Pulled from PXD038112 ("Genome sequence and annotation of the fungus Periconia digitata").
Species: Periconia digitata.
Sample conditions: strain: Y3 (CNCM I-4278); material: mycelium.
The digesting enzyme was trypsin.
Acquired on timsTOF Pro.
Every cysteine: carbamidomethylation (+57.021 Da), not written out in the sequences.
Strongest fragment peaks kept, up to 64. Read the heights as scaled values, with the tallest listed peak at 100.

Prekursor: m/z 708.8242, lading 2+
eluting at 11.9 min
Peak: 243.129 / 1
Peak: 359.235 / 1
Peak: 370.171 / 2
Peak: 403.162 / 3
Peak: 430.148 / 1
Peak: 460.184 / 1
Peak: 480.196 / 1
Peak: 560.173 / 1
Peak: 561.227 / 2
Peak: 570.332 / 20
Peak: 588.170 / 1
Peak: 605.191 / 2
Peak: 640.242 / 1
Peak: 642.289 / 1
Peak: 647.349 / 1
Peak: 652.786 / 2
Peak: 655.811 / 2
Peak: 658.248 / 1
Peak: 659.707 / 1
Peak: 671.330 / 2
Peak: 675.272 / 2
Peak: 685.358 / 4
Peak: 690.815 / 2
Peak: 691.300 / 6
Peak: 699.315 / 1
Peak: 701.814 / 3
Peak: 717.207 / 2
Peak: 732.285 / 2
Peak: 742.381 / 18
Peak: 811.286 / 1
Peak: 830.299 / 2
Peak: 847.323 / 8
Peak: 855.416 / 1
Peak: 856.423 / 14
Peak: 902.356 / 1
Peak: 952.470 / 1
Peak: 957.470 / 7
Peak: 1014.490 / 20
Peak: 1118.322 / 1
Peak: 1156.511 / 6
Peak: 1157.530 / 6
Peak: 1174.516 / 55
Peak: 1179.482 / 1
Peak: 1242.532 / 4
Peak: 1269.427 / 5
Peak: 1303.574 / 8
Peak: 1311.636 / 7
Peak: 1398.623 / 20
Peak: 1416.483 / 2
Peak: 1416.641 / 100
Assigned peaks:
ion	m/z
y3 +AIR	359.24
y5 +PN	570.33
y6 +D	685.36
y7 +G	742.38
y8 +N	856.42
y9 +T	957.47
y10 +G	1014.49
y11 +C	1174.52
y12 +E	1303.57
b2 +IE	243.13
b3 +C	403.16
b4 +G	460.18
b5 +T	561.23
b6 +N	675.27
b7 +G	732.29
b8 +D	847.32
b12	1242.53
y11-H2O	1156.51
b6-NH3	658.25
b8-NH3	830.30
prec	1416.64
Likeliest peptide: IECGTNGDPNAIR, 99%
Formula: C56H93N19O22S; Error: -8.8 ppm; Cleavages seen: 10 of 12; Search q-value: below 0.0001; Source protein: Histone deacetylase interacting domain-containing protein (PDIGIT_LOCUS4521, A0A9W4XSS8); Species: Periconia digitata